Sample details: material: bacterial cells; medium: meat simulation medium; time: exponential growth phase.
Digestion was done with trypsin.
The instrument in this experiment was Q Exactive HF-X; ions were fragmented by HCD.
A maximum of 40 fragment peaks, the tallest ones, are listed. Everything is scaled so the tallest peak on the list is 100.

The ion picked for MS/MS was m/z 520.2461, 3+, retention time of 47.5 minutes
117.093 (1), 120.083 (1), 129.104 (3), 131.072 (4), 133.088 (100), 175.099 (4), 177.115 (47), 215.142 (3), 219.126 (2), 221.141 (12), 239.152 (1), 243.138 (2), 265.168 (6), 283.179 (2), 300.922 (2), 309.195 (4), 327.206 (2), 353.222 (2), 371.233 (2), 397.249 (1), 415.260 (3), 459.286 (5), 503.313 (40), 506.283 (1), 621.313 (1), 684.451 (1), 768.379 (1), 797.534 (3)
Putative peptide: C[Pyro-carbamidomethyl]KDFEKFDVMTR
Reliability: 0.35
Alternative assignments: anything else - 0.65
Ion assignments: [(506.283, "y4+"), (621.313, "y5+"), (768.379, "y6+"), (120.083, "immonium F")]